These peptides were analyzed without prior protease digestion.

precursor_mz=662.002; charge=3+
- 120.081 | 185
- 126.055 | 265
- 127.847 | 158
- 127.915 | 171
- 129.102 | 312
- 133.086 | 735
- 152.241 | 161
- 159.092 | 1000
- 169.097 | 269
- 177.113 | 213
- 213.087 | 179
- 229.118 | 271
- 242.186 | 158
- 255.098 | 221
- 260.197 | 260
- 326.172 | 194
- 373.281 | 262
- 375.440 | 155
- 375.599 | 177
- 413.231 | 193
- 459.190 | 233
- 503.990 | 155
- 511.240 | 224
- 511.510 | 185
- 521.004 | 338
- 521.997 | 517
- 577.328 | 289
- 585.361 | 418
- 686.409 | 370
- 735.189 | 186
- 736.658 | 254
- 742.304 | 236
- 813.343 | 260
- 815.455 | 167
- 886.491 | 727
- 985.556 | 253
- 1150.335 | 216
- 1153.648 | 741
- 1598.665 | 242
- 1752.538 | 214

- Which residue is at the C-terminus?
  L/I, leucine or isoleucine.

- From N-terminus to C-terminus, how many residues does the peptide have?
  18 residues in total.

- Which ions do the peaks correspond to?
  m/z 159.092: imm. W
m/z 169.097: internal AP
m/z 213.087: internal PD
m/z 229.118: internal DI
m/z 242.186: y2-H2O
m/z 255.098: b2-H2O
m/z 260.197: y2
m/z 326.172: internal PDI
m/z 373.281: y3
m/z 459.190: b3
m/z 577.328: y11²⁺
m/z 585.361: y5
m/z 686.409: y6
m/z 742.304: b6-H2O
m/z 813.343: b7-H2O
m/z 815.455: y7
m/z 886.491: y8
m/z 985.556: y9
m/z 1153.648: y11

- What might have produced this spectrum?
  [Acetyl]-TEWETAAPAVAETPDIKL - secure, 99%

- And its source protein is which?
  Small ribosomal subunit protein uS7 (RPS5, P46782), residues 2 to 19.

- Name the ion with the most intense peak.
  m/z 159.092 corresponds to imm. W, i.e. the immonium ion of tryptophan.

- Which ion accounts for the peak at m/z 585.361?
  The annotation at m/z 585.361 is y5, which stands for the last 5 residues (PDIKL), charge 1+.

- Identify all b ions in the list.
  b3.